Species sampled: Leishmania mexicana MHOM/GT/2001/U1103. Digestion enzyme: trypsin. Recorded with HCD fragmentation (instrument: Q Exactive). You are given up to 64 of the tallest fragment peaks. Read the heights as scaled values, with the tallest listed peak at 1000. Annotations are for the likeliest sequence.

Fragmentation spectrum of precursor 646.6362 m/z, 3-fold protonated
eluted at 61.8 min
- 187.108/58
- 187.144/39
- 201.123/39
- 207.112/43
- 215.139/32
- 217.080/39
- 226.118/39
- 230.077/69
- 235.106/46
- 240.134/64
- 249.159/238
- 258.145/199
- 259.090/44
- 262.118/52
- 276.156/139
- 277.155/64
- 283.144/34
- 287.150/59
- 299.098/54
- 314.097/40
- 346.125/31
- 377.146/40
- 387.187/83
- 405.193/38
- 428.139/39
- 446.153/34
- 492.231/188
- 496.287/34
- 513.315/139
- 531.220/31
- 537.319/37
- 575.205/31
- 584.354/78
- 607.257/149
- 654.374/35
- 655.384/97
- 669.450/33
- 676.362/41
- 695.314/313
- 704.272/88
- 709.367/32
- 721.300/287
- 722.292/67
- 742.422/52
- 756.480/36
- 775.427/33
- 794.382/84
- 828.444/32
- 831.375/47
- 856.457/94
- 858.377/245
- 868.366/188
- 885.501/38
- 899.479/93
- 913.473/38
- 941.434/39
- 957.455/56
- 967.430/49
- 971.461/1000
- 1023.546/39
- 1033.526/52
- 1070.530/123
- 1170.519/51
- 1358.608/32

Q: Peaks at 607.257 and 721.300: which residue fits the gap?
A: The two peaks differ by 114.043; this matches asparagine (N), residue mass 114.043.

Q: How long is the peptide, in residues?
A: Length: 15 residues.

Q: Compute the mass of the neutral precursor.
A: 1936.887 Da, calculated as (m/z − 1.00728) × 3.

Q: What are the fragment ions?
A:
ion	m/z
y2	276.156
y4	492.231
y5	607.257
y6	721.300
y7	868.366
y8	967.430
y13++	831.375
b2	277.155
b5	709.367
b7	971.461
b8	1070.530
y2-H2O	258.145
y3-H2O	387.187
y6-NH3	704.272
a2	249.159
internal SE	217.080
internal ND	230.077
internal EE	259.090
internal FN	262.118
internal SEE	346.125
internal FND	377.146
internal NDSE	446.153

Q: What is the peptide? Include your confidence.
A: LYFREFDVFNDSEEK 99%

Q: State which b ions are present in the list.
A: b2, b5, b7 and b8.

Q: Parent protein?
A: ABC transporter protein (LMXM_03_0160, E9AJQ1), residues 66 to 80.